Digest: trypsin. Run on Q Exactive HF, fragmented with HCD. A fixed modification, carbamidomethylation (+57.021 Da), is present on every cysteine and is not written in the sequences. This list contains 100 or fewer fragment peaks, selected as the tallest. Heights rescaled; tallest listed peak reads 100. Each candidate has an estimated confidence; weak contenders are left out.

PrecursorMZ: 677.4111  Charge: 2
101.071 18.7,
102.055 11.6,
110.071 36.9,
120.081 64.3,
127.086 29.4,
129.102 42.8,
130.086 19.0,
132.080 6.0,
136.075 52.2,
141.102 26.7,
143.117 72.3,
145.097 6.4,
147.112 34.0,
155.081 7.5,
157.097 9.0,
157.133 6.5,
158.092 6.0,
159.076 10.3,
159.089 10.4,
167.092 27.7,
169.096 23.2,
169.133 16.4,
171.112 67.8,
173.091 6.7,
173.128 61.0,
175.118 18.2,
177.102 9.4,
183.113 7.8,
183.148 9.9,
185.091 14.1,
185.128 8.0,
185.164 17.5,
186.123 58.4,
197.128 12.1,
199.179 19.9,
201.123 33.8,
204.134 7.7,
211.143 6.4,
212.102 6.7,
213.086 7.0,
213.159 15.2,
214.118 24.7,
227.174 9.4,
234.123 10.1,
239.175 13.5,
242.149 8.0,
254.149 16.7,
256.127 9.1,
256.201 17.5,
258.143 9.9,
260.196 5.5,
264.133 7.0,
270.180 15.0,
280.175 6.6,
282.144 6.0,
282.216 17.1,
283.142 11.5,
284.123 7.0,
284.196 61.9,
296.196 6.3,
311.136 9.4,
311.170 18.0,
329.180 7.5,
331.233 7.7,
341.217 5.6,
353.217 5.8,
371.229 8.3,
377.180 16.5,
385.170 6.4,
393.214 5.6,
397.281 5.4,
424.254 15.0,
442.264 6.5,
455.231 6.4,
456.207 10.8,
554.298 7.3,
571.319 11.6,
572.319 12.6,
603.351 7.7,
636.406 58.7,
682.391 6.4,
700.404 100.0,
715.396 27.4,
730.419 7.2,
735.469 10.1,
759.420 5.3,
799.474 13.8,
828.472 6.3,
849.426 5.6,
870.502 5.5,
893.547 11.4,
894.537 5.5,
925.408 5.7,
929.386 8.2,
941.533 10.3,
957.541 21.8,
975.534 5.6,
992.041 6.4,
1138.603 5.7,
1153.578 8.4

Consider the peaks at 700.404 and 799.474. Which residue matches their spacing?
The interval measures 99.070 and matches valine (V), residue mass 99.068.

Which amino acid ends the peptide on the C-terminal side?
Lysine (K).

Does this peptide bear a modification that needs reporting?
Yes. Present: oxidation on M11.

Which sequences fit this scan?
AVLISAVPPLM(ox)VK (0.99)

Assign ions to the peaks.
y6 at 700.404 | a2 at 143.117 | b2 at 171.112 | b3 at 284.196 | b7-18 at 636.406 | y1-18 at 129.102 | y1 at 147.112 | y9 at 957.541 | y1-17 at 130.086 | a3 at 256.201 | y7 at 799.474 | y9-64 at 893.547 | y7-64 at 735.469 | SAV internal at 258.143 | ISAV internal at 371.229 | y5 at 603.351 | PPLM(ox)V internal at 554.298 | PPLM(ox) internal at 455.231 | y3 at 393.214 | y8 at 870.502 | b4 at 397.281